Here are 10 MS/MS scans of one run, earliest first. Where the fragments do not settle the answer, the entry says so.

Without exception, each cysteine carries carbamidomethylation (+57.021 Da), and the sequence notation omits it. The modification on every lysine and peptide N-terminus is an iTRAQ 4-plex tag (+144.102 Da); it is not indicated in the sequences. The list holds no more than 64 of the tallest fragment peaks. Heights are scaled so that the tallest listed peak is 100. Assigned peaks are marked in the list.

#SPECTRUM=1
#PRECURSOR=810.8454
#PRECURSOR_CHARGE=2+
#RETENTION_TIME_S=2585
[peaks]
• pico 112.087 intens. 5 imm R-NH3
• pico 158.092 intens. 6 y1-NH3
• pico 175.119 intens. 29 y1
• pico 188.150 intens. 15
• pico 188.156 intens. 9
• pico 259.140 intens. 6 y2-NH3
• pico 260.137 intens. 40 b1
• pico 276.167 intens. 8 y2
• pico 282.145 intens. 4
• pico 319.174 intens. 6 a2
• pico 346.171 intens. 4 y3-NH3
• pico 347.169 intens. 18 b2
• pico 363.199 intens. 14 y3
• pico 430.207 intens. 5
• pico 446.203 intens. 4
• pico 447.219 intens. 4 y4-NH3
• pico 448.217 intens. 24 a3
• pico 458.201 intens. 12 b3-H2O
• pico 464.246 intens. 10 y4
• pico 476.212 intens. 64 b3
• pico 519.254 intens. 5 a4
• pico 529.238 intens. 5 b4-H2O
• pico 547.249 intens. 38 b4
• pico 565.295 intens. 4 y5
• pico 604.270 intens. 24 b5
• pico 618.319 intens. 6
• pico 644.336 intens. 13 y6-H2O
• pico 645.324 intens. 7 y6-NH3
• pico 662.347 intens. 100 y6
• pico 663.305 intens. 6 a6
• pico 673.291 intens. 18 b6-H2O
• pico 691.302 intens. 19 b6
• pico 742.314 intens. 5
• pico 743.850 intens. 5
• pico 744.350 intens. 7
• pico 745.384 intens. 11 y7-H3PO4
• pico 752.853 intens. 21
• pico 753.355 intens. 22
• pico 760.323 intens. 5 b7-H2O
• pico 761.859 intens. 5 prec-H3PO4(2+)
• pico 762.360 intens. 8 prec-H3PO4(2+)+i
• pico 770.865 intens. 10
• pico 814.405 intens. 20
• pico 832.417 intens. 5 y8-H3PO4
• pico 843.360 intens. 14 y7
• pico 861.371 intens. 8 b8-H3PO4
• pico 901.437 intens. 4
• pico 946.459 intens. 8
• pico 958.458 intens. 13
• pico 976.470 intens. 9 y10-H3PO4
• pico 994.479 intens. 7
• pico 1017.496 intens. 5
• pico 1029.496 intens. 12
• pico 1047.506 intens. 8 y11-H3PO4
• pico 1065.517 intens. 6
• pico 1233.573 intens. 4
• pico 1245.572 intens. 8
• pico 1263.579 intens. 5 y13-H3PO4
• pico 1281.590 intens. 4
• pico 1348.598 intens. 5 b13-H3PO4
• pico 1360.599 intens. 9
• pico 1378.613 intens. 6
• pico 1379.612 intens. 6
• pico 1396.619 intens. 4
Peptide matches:
* DSEAGSST[Phospho]PTTSTR, probability 95%
Modifications: phosphorylation on T8

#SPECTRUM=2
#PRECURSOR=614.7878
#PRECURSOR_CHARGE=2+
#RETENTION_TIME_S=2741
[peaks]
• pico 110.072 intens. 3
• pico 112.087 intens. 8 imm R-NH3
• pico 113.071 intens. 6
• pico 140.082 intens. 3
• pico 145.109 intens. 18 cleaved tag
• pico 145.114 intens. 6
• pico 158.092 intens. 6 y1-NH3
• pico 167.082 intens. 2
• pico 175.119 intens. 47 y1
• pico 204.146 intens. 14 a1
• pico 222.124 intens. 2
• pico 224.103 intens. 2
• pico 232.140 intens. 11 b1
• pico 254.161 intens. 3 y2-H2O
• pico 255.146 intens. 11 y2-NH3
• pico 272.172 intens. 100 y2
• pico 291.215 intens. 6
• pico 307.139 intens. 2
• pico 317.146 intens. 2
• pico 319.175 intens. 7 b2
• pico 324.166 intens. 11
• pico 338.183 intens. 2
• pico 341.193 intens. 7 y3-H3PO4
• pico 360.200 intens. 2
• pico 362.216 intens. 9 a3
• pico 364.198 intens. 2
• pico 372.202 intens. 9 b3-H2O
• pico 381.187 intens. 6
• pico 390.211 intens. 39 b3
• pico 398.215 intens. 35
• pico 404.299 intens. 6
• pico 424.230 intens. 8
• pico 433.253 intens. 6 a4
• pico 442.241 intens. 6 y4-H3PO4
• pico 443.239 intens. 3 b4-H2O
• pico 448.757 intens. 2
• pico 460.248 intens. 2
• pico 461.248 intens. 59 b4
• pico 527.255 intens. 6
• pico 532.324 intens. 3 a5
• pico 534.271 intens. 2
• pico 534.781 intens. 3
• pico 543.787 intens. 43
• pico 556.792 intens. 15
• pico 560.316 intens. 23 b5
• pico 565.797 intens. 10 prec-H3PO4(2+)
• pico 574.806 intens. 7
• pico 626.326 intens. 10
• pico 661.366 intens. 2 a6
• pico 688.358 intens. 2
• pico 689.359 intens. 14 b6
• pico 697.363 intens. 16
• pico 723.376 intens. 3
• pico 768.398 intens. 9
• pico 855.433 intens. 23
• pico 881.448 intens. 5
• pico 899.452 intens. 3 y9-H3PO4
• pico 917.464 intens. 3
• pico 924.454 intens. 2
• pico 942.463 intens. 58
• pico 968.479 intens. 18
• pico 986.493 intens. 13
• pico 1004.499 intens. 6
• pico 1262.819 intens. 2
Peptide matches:
* SSAAVETS[Phospho]PR, probability 98%
Modifications: phosphorylation on S8

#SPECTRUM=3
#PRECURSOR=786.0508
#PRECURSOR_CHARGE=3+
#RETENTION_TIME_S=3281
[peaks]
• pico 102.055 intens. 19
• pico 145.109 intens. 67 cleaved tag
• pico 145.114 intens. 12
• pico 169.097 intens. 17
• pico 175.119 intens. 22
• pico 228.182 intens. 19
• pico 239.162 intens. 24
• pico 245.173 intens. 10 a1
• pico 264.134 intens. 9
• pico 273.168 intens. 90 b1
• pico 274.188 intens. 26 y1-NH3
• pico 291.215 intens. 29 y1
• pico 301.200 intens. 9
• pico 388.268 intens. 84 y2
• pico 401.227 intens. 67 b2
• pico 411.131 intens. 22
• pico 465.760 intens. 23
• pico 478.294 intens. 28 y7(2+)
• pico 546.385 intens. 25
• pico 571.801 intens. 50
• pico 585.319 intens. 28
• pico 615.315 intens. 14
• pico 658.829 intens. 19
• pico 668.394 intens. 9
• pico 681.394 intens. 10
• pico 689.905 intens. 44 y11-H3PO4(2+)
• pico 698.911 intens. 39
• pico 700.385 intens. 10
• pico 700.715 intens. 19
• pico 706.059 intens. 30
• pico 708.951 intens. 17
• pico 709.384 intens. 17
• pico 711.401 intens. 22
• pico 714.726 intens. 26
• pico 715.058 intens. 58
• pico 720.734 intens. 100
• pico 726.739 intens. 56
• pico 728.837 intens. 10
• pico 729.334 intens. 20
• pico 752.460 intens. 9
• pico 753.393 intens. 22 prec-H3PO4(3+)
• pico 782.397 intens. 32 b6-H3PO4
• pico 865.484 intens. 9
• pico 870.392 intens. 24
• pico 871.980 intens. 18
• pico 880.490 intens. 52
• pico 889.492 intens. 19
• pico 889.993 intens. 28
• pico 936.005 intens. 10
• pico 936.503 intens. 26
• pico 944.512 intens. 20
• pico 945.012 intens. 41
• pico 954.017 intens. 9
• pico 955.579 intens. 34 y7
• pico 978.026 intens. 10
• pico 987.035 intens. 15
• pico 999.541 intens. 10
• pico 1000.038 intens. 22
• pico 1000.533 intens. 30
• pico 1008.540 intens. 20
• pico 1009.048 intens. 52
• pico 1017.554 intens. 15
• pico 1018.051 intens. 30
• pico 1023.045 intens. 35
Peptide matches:
* QQPSQS[Phospho]PRTS[Phospho]PNRLSPK, probability 65%
* QQPSQS[Phospho]PRT[Phospho]SPNRLSPK, probability 10%
* QQPS[Phospho]QS[Phospho]PRTSPNRLSPK, probability 5%
The doubt is over which residue is modified.

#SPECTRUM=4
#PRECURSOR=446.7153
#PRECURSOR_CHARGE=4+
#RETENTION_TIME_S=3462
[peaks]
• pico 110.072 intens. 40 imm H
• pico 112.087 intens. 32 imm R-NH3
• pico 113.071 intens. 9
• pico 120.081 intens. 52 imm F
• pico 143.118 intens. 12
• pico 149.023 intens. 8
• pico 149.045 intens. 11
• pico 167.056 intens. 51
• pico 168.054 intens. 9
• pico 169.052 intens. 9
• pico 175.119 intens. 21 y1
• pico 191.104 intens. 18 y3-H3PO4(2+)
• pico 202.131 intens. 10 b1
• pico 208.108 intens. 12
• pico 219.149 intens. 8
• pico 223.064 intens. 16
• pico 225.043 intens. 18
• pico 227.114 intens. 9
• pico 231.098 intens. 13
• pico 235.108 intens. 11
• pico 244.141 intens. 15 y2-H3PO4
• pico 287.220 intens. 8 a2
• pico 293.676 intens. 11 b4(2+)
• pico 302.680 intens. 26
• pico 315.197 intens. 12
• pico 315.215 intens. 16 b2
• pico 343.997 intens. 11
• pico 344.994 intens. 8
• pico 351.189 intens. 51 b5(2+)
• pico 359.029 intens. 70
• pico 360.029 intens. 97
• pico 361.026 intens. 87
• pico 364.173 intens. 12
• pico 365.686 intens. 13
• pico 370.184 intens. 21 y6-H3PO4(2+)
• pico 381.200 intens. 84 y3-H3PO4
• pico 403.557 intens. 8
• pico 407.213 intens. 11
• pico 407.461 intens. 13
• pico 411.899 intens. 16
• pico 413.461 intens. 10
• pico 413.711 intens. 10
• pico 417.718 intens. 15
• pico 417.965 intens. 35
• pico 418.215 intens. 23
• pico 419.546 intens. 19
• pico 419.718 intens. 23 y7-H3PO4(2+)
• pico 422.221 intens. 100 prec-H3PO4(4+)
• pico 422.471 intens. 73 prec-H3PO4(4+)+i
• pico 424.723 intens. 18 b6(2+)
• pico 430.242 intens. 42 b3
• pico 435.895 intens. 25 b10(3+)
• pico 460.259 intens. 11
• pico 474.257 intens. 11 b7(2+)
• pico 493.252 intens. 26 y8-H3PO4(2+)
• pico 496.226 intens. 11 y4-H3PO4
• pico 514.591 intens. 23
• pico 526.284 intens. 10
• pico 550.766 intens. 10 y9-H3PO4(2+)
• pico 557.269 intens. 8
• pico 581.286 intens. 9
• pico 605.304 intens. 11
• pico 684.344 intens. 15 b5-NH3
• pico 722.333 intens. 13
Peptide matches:
* GLDRDFVSRDHS[Phospho]R, probability 99%
Modifications: phosphorylation on S12

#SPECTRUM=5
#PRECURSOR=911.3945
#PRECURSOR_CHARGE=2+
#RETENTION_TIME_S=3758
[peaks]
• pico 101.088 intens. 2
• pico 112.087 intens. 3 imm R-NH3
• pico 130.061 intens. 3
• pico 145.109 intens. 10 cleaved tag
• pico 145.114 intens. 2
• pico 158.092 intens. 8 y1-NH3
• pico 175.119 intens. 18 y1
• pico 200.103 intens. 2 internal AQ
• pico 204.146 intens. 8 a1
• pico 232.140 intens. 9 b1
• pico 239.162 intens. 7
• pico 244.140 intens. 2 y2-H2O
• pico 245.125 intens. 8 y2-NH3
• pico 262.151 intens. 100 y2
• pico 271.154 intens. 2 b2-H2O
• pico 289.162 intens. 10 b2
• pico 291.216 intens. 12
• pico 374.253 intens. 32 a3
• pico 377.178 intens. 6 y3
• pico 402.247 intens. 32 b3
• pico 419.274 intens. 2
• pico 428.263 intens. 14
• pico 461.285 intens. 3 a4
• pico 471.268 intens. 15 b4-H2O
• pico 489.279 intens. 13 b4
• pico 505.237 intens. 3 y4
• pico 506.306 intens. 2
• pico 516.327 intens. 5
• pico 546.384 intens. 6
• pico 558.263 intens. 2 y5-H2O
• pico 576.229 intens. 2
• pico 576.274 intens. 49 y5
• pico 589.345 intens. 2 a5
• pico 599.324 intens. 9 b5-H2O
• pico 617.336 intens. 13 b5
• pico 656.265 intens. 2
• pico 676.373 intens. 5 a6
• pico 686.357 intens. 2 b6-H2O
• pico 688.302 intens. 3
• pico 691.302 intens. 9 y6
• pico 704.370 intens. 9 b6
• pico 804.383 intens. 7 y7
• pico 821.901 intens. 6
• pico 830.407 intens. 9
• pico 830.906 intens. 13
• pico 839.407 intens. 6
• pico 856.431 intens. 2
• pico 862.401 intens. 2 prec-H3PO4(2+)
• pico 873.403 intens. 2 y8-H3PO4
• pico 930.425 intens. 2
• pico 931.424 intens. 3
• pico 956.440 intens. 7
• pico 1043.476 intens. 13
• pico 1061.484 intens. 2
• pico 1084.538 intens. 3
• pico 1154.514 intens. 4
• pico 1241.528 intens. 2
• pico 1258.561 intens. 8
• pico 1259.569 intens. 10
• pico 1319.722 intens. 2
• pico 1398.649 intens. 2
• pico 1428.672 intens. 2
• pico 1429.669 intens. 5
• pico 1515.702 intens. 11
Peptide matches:
* SGLSQSM[Oxidation]S[Phospho]IDAQDSR, probability 98%
Modifications: oxidation on M7 and phosphorylation on S8

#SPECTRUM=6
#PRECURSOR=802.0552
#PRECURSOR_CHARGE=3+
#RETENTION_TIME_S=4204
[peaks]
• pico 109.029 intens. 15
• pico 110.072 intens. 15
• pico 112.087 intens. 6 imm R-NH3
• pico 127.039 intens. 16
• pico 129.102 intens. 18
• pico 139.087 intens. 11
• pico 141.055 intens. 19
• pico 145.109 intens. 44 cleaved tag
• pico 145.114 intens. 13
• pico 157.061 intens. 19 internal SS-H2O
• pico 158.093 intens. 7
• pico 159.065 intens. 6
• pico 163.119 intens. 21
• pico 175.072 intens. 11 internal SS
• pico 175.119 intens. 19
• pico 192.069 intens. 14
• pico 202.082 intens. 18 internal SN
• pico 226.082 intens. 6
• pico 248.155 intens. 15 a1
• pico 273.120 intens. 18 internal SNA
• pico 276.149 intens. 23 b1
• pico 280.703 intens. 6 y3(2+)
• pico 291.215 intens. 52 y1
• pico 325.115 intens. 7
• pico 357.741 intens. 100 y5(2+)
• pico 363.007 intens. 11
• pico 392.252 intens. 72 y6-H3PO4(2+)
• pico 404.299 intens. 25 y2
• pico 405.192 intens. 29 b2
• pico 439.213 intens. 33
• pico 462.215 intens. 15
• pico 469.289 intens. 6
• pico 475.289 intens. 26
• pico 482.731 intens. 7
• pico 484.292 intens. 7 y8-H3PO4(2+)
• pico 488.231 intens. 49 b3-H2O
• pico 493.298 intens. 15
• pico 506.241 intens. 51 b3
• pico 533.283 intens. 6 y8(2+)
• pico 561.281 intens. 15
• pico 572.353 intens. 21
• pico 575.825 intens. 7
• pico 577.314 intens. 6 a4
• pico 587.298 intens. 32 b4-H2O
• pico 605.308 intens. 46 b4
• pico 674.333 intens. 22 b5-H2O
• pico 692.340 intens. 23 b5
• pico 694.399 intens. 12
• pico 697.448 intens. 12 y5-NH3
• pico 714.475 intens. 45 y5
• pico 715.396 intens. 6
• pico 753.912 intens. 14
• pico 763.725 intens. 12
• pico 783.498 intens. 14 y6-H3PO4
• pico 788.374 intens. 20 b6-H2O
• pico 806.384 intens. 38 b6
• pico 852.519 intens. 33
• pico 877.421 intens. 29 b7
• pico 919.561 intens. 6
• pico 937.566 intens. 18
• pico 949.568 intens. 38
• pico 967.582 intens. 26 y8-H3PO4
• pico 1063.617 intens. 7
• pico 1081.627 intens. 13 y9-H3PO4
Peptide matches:
* METVSNASSSSNPSS[Phospho]PGRIK, probability 98%
Modifications: phosphorylation on S15

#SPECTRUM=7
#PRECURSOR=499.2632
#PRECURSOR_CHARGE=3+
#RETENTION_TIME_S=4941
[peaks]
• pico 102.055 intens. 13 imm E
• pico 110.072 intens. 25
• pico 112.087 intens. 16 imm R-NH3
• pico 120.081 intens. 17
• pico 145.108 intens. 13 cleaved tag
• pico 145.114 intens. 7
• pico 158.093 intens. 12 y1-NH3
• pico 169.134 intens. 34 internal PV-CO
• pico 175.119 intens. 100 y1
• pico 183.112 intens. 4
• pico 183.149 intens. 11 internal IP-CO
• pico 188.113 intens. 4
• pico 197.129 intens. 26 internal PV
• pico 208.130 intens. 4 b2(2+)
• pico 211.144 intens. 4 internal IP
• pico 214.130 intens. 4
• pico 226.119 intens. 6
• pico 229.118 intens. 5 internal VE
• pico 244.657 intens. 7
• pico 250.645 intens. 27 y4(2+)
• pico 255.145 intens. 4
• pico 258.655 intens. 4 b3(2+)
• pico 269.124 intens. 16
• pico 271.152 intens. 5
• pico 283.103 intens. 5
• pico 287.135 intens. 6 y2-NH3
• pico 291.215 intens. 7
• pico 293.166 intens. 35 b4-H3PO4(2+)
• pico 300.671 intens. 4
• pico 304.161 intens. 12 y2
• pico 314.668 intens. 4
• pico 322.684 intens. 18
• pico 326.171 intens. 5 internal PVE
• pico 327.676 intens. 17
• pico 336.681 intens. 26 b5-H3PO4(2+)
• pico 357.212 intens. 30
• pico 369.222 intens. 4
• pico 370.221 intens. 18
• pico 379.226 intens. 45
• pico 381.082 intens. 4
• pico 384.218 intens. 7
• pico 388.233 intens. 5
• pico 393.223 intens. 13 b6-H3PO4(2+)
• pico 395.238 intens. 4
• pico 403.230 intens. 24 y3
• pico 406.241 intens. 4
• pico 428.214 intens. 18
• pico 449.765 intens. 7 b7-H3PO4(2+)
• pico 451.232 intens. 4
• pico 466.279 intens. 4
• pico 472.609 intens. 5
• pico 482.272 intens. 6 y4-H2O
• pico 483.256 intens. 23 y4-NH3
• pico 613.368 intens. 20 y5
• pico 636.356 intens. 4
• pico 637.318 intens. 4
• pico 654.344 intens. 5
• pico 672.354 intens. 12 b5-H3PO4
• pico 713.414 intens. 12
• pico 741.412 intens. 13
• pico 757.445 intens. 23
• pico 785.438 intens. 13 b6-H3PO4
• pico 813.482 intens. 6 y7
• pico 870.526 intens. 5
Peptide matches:
* NRTS[Phospho]SIIPVER, probability 95%
* NRT[Phospho]SSIIPVER, probability 5%
The doubt is over which residue is modified.
Modifications: phosphorylation on S4

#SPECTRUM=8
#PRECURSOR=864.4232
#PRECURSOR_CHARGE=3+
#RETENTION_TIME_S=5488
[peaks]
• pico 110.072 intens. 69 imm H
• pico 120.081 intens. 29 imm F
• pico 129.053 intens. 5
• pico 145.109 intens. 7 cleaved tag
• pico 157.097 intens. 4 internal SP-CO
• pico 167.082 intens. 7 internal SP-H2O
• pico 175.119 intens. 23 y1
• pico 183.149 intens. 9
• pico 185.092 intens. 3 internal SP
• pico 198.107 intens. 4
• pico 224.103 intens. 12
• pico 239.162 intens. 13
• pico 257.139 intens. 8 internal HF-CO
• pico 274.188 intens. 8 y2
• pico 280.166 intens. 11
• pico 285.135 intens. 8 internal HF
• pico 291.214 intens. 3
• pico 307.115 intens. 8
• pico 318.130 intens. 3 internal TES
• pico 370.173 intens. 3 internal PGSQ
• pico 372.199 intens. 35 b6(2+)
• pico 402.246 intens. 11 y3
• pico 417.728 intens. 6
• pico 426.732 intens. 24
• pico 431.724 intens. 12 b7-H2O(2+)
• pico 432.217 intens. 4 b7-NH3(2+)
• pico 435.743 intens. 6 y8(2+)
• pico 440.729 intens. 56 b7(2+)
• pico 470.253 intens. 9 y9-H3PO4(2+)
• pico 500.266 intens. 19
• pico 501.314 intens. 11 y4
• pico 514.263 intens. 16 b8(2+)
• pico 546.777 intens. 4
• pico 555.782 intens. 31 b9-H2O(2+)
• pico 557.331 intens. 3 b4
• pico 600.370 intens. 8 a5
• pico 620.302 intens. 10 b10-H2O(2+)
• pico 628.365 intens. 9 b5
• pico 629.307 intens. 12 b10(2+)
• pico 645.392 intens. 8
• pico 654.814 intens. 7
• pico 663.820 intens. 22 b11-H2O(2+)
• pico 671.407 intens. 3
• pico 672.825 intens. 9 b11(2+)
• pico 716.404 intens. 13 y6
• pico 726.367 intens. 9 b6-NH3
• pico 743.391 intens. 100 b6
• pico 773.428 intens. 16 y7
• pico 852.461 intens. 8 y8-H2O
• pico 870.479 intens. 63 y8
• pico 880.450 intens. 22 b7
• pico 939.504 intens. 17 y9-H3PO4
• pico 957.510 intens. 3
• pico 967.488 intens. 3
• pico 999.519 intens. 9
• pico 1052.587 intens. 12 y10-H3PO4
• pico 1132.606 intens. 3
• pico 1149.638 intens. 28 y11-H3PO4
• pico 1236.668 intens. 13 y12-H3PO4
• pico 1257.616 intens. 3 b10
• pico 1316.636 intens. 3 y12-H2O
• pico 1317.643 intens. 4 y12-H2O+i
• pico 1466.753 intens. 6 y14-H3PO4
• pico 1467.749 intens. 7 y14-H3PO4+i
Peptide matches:
* RGAQADHFTESPLS[Phospho]PGSQVQVR, probability 99%
Modifications: phosphorylation on S14

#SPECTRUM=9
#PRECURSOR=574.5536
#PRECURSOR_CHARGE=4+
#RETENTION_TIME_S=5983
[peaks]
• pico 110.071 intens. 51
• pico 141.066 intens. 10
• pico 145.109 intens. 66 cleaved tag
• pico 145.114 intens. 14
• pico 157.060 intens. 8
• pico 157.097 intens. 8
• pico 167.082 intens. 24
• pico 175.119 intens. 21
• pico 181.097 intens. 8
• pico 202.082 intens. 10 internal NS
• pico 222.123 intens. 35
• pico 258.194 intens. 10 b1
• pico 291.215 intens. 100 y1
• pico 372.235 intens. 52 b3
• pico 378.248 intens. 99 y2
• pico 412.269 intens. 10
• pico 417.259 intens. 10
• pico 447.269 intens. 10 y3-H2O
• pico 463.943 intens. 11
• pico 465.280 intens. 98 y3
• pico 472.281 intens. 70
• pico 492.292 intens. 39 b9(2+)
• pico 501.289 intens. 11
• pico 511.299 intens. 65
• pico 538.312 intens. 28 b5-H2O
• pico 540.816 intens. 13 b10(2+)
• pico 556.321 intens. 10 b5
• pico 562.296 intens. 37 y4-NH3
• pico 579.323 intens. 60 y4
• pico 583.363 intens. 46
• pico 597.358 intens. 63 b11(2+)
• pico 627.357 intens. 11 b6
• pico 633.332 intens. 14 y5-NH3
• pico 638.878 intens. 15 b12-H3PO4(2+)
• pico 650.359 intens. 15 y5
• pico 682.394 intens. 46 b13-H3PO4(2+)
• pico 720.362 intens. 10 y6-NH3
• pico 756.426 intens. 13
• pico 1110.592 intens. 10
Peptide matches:
* LGGPSASLRPLT[Phospho]SPSANSSK, probability 70%
* LGGPSASLRPLTS[Phospho]PSANSSK, probability 30%
The doubt is over which residue is modified.

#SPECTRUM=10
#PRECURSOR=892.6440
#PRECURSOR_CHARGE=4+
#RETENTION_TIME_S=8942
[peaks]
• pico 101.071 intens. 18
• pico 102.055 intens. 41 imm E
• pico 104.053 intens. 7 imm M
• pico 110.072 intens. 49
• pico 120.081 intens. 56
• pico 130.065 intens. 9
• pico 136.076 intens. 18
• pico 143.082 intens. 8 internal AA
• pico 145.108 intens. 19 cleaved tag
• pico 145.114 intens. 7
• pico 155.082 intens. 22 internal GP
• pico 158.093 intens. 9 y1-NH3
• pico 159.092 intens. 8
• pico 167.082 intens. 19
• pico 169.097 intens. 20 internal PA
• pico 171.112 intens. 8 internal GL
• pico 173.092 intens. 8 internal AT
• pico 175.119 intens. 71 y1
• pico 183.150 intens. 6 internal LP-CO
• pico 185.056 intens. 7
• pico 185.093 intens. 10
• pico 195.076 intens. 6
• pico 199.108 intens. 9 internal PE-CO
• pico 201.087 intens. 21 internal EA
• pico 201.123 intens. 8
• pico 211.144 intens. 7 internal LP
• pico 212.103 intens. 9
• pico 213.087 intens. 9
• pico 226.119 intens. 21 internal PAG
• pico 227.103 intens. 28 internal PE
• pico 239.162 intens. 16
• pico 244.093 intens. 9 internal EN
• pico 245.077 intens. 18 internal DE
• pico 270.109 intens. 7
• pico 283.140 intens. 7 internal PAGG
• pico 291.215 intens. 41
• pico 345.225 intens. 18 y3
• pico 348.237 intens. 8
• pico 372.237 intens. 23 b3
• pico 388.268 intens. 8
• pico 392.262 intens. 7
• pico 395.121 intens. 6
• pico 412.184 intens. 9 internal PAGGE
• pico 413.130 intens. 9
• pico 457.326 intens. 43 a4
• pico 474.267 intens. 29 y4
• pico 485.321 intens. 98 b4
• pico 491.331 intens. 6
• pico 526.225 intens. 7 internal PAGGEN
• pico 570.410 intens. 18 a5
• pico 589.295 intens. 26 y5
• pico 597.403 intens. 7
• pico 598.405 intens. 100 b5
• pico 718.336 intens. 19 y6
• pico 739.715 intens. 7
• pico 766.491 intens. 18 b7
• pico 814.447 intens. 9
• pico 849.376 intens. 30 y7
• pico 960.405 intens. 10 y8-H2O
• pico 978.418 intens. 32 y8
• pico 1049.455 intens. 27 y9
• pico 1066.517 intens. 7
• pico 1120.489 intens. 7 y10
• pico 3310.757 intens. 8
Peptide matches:
* LGGLLPAGGENGPEATDVS[Phospho]DEDEAAEMEDEAVR, probability 55%
* LGGLLPAGGENGPEAT[Phospho]DVSDEDEAAEMEDEAVR, probability 35%
The doubt is over which residue is modified.

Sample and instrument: Taxon: Mus musculus. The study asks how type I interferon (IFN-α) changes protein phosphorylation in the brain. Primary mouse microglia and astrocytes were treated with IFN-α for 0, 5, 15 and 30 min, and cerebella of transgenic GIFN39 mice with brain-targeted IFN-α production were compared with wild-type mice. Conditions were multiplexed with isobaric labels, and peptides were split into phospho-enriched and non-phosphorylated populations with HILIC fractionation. Digestion enzyme: trypsin. Mass spectrometer used: Q Exactive.